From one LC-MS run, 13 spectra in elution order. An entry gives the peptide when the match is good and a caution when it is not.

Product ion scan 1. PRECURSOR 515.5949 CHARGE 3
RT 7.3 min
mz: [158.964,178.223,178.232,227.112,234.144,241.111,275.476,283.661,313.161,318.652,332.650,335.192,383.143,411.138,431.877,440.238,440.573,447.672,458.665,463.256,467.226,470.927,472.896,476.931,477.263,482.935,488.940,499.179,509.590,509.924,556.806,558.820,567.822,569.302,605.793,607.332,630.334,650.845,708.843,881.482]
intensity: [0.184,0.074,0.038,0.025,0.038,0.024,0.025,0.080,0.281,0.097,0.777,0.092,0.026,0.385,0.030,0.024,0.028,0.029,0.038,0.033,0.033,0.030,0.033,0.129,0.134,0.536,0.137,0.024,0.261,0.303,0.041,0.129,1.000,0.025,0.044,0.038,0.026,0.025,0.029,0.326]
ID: SRS[+79.9663]PRPSKPHTSK (almost certain, 98%)
PTMs: phosphorylation on S3
Assigned peaks: 234.144 -> y2 | 335.192 -> y3 | 569.302 -> y5 | 881.482 -> y8 | 567.822 -> y10^2+ | 411.138 -> b3 | 332.650 -> b5^2+ | 605.793 -> b10^2+ | 558.820 -> y10-H2O^2+ | 227.112 -> b2-NH3 | 313.161 -> b3-H3PO4 | 283.661 -> b5-H3PO4^2+ | 556.806 -> b10-H3PO4^2+ | 607.332 -> b11-H3PO4^2+ | 650.845 -> b12-H3PO4^2+ | 383.143 -> a3 | 482.935 -> p-H3PO4^3+ | 509.590 -> p-H2O^3+ | 509.924 -> p-H2O^3+ isotope

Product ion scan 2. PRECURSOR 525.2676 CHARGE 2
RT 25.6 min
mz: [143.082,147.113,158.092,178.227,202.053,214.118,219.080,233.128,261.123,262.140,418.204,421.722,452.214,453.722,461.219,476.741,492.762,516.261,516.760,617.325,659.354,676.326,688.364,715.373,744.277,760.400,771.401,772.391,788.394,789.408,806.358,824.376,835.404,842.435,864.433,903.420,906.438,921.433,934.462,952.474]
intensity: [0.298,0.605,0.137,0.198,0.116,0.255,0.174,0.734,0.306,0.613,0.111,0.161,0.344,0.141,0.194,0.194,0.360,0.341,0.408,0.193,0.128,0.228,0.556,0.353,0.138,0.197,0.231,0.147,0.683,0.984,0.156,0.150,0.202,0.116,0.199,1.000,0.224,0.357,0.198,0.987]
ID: PYIREEDK (almost certain, 99%)
PTMs: none
Assigned peaks: 147.113 -> y1 | 262.140 -> y2 | 676.326 -> y5 | 789.408 -> y6 | 952.474 -> y7 | 476.741 -> y7^2+ | 261.123 -> b2 | 659.354 -> b5 | 788.394 -> b6 | 903.420 -> b7 | 452.214 -> b7^2+ | 771.401 -> y6-H2O | 772.391 -> y6-NH3 | 934.462 -> y7-H2O | 233.128 -> a2 | 760.400 -> a6 | 516.261 -> p-H2O^2+ | 516.760 -> p-H2O^2+ isotope

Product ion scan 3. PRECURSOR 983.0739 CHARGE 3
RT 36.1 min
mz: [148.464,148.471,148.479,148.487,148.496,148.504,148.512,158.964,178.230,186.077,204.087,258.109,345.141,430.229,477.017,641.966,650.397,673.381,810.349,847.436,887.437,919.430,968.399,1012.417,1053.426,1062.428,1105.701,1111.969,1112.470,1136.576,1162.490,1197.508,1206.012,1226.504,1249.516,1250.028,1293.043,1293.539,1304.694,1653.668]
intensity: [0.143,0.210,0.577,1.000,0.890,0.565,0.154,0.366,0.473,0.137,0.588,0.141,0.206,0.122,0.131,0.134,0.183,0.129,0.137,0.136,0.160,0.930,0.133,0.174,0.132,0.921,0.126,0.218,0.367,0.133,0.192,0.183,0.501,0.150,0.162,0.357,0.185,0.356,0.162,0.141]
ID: SSSTSSSTVTSSAGSEQQNQSSSGSESTDK with a sodium ion in place of a proton (+21.982 Da); the site is not settled (about even, 40%)
Assigned peaks: 810.349 -> y8 | 1112.470 -> y11 | 1226.504 -> y12 | 968.399 -> y19^2+ | 1062.428 -> y21^2+ | 1111.969 -> y22^2+ | 1162.490 -> y23^2+ | 1206.012 -> y24^2+ | 1249.516 -> y25^2+ | 1293.043 -> y26^2+ | 1053.426 -> y21-H2O^2+ | 1197.508 -> y24-NH3^2+ | 345.141 -> b4-H2O | 1250.028 -> y25^2+ isotope | 1293.539 -> y26^2+ isotope

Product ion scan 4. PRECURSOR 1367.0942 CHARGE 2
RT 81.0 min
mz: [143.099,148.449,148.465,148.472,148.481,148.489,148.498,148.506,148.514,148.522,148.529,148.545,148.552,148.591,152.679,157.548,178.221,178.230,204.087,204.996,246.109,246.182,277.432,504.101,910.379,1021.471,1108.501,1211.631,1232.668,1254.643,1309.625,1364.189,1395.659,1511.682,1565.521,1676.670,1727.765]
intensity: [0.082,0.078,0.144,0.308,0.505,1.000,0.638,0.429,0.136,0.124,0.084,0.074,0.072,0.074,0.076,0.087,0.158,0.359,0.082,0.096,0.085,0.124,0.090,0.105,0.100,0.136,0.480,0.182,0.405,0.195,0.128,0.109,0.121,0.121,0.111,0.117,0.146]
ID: SGTVSAGQGSSSSEDSSISSDETDVEVK via the M+1 peak (about even, 55%)
Assigned peaks: 246.182 -> y2 | 1021.471 -> y9 | 1108.501 -> y10 | 1395.659 -> y13 | 246.109 -> b3

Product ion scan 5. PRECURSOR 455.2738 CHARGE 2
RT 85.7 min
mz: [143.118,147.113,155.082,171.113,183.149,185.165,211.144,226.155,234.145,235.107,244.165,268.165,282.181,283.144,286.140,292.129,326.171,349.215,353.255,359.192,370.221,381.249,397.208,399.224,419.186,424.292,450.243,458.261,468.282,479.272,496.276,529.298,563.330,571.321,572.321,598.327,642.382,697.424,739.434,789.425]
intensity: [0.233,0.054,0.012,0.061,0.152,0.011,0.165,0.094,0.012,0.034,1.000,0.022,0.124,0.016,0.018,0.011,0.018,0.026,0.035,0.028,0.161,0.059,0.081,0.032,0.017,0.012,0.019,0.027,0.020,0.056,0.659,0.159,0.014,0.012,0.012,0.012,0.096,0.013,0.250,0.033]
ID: GLPLAVDPK (almost certain, 99%)
PTMs: none; Peptide ends: one end was not made by the enzyme
Assigned peaks: 147.113 -> y1 | 244.165 -> y2 | 359.192 -> y3 | 458.261 -> y4 | 529.298 -> y5 | 642.382 -> y6 | 739.434 -> y7 | 370.221 -> y7^2+ | 171.113 -> b2 | 268.165 -> b3 | 381.249 -> b4 | 226.155 -> y2-H2O | 143.118 -> a2 | 353.255 -> a4 | 183.149 -> int LP-CO | 211.144 -> int LP | 282.181 -> int PLA | 286.140 -> int AVD | 399.224 -> int LAVD | 496.276 -> int PLAVD

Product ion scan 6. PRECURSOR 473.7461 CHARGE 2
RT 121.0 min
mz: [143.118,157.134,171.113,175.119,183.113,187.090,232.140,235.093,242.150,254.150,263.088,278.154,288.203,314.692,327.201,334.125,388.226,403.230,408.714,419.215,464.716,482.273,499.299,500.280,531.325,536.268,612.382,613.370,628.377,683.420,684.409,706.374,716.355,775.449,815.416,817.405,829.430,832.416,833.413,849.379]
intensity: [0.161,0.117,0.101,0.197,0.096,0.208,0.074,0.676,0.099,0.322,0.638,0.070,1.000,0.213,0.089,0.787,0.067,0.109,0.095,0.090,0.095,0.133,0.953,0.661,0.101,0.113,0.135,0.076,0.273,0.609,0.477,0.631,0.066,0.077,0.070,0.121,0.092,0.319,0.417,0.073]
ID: LC[+45.9877]AIPN[+0.9840]LR (almost certain, 99%)
PTMs: methylthio (MMTS) blocking on C2 and deamidation on N6
Assigned peaks: 175.119 -> y1 | 288.203 -> y2 | 403.230 -> y3 | 500.280 -> y4 | 613.370 -> y5 | 684.409 -> y6 | 263.088 -> b2 | 334.125 -> b3 | 482.273 -> y4-H2O | 235.093 -> a2

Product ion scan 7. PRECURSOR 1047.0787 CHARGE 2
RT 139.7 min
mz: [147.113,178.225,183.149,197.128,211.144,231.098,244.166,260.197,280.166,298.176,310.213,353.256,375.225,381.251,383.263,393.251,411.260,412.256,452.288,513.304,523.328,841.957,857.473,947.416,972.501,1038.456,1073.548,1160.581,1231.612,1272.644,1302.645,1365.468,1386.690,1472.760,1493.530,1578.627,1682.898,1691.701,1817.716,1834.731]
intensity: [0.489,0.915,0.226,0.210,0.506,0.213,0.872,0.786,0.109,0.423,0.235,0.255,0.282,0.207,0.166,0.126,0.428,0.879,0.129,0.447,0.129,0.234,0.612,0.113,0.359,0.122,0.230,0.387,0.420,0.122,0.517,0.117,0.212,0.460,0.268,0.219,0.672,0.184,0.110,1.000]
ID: LPVTPLGLAASTN[+0.9840]GSSITPAPK (almost certain, 99%)
PTMs: deamidation on N13
Assigned peaks: 147.113 -> y1 | 244.166 -> y2 | 412.256 -> y4 | 513.304 -> y5 | 857.473 -> y9 | 972.501 -> y10 | 1073.548 -> y11 | 1160.581 -> y12 | 1231.612 -> y13 | 1302.645 -> y14 | 1472.760 -> y16 | 1682.898 -> y18 | 841.957 -> y18^2+ | 211.144 -> b2 | 310.213 -> b3 | 411.260 -> b4 | 298.176 -> y3-NH3 | 393.251 -> b4-H2O | 183.149 -> a2 | 383.263 -> a4 | 197.128 -> int PV | 381.251 -> int PLGL | 452.288 -> int PLGLA | 523.328 -> int PLGLAA

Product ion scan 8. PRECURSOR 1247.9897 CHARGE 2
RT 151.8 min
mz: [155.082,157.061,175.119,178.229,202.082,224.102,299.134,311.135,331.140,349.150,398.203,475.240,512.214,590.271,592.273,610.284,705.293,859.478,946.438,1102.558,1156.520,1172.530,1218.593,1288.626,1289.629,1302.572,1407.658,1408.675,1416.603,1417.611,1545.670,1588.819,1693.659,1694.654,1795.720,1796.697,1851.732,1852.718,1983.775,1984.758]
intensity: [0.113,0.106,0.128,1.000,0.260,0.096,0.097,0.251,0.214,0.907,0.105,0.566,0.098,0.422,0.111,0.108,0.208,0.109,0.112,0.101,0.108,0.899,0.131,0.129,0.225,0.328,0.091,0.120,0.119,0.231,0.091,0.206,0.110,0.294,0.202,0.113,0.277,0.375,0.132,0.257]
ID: NSFYMGTC[+45.9877]QDEPEQLDDWNR via the M+1 peak (highly likely, 90%); else NSFYMGTC[+45.9877]Q[+0.9840]DEPEQLDDWNR (less likely, 10%)
A deamidated peptide is hard to tell from a heavier isotope of the unmodified one.
PTMs: methylthio (MMTS) blocking on C8
Assigned peaks for the first candidate: 175.119 -> y1 | 475.240 -> y3 | 590.271 -> y4 | 705.293 -> y5 | 946.438 -> y7 | 1172.530 -> y9 | 1416.603 -> y11 | 1693.659 -> y13 | 1851.732 -> y15 | 202.082 -> b2 | 349.150 -> b3 | 512.214 -> b4 | 331.140 -> b3-H2O | 1417.611 -> y11 isotope | 1694.654 -> y13 isotope

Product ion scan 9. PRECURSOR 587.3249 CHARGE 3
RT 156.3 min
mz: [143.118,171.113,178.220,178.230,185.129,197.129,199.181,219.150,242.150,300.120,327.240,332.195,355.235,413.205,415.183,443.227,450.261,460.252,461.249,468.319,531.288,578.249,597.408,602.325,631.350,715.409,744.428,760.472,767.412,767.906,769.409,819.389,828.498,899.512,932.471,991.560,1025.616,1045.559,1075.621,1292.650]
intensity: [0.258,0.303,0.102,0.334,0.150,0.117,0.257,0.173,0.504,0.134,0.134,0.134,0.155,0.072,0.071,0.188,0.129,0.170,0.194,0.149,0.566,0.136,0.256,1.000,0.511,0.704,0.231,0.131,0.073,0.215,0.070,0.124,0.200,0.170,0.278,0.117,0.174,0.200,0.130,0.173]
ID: GLALLN[+0.9840]GEYLLAAQQGK (highly likely, 95%)
PTMs: deamidation on N6
Assigned peaks: 332.195 -> y3 | 460.252 -> y4 | 531.288 -> y5 | 602.325 -> y6 | 715.409 -> y7 | 828.498 -> y8 | 991.560 -> y9 | 1292.650 -> y12 | 171.113 -> b2 | 242.150 -> b3 | 355.235 -> b4 | 468.319 -> b5 | 769.409 -> b8 | 932.471 -> b9 | 1045.559 -> b10 | 443.227 -> y4-NH3 | 143.118 -> a2 | 327.240 -> a4 | 185.129 -> int LA | 415.183 -> int LN[+0.9840]GE

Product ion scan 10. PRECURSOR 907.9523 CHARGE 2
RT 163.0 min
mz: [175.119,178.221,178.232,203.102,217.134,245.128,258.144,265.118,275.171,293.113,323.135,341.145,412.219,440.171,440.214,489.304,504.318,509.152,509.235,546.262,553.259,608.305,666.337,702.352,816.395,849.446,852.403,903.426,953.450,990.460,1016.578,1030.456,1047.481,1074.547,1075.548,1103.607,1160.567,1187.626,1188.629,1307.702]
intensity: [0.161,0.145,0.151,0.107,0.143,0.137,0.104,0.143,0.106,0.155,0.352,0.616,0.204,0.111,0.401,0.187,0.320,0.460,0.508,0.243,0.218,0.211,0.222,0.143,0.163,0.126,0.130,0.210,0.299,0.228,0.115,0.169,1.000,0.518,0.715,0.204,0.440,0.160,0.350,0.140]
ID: YENTGFSWLEVTIQK (highly likely, 90%)
PTMs: none
Assigned peaks: 275.171 -> y2 | 489.304 -> y4 | 1016.578 -> y8 | 1103.607 -> y9 | 1307.702 -> y11 | 293.113 -> b2 | 258.144 -> y2-NH3 | 265.118 -> a2

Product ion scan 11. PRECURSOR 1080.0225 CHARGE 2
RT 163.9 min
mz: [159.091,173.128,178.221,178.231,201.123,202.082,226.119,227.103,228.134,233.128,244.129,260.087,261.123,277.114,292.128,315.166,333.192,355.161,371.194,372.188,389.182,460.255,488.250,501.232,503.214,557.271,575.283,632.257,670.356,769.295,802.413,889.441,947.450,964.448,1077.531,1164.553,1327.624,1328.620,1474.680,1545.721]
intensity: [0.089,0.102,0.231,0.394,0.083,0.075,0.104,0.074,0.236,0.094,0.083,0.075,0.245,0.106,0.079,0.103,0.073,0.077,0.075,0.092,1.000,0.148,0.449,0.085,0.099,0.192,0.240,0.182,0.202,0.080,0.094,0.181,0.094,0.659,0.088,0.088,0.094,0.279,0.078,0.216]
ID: N[+0.9840]KQEIAFYSLPEFEEWK (highly likely, 85%)
PTMs: deamidation on N1
Assigned peaks: 333.192 -> y2 | 964.448 -> y7 | 1077.531 -> y8 | 1164.553 -> y9 | 1327.624 -> y10 | 1474.680 -> y11 | 1545.721 -> y12 | 244.129 -> b2 | 372.188 -> b3 | 501.232 -> b4 | 226.119 -> b2-H2O | 227.103 -> b2-NH3 | 355.161 -> b3-NH3 | 371.194 -> int QEI | 503.214 -> int PEFE | 632.257 -> int PEFEE | 159.091 -> imm W

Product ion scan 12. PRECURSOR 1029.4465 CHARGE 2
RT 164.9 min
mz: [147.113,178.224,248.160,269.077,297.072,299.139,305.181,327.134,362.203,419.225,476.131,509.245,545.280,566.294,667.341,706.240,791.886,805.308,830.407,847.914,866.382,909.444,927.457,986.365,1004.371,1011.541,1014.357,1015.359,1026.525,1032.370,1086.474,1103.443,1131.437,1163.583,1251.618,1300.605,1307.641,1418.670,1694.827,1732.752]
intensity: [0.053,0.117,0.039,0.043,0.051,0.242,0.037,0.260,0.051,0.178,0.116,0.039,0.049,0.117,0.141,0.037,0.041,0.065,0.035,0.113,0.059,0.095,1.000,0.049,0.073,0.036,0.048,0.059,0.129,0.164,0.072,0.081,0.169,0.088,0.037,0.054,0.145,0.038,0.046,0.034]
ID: YYC[+45.9877]FQGSHVPYTFGGGTK (almost certain, 99%)
PTMs: methylthio (MMTS) blocking on C3; Peptide ends: one end was not made by the enzyme
Assigned peaks: 147.113 -> y1 | 248.160 -> y2 | 305.181 -> y3 | 362.203 -> y4 | 419.225 -> y5 | 566.294 -> y6 | 667.341 -> y7 | 830.407 -> y8 | 927.457 -> y9 | 1026.525 -> y10 | 1163.583 -> y11 | 1307.641 -> y13 | 791.886 -> y15^2+ | 866.382 -> y16^2+ | 327.134 -> b2 | 476.131 -> b3 | 1032.370 -> b8 | 1131.437 -> b9 | 909.444 -> y9-H2O | 1418.670 -> y14-NH3 | 1014.357 -> b8-H2O | 299.139 -> a2 | 1004.371 -> a8 | 1103.443 -> a9 | 269.077 -> int C[+45.9877]F-CO | 297.072 -> int C[+45.9877]F | 1015.359 -> b8-H2O isotope

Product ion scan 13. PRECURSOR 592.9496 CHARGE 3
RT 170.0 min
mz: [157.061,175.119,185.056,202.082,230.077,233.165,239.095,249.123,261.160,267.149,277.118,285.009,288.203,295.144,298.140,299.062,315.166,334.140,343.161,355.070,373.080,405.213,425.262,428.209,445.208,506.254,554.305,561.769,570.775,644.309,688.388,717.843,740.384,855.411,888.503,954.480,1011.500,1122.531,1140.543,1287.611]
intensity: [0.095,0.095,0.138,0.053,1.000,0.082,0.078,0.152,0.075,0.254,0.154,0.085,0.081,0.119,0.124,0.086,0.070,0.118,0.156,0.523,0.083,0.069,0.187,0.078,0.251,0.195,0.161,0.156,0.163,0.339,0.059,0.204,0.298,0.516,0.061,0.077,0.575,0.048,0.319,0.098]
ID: NN[+0.9840]LFFEGVDWEHIR (about even, 55%); else N[+0.9840]NLFFEGVDWEHIR (about even, 45%)
Too few site-determining ions to place the modification firmly.
Assigned peaks for the first candidate: 175.119 -> y1 | 288.203 -> y2 | 425.262 -> y3 | 554.305 -> y4 | 740.384 -> y5 | 855.411 -> y6 | 428.209 -> y6^2+ | 954.480 -> y7 | 1011.500 -> y8 | 506.254 -> y8^2+ | 1140.543 -> y9 | 570.775 -> y9^2+ | 1287.611 -> y10 | 644.309 -> y10^2+ | 717.843 -> y11^2+ | 230.077 -> b2 | 343.161 -> b3 | 1122.531 -> y9-H2O | 561.769 -> y9-H2O^2+ | 202.082 -> a2 | 315.166 -> a3 | 233.165 -> int LF-CO | 249.123 -> int FE-CO | 261.160 -> int LF | 267.149 -> int FF-CO | 277.118 -> int FE | 295.144 -> int FF | 334.140 -> int FEG

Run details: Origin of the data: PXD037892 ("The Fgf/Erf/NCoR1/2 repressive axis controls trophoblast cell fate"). The sample was taken from Mus musculus. Conditions of this sample: strain: TSGFP trophoblast stem cell line; material: trophoblast stem cells; genotype: Tbl1x-3xFlag overexpression; treatment: PD0325901; dose: 3 µM; extract: anti-FLAG co-immunoprecipitation of nuclear extract, on-bead digest; method: Orbitrap Fusion Lumos. Proteins were cut into peptides with trypsin. Fragmentation = HCD.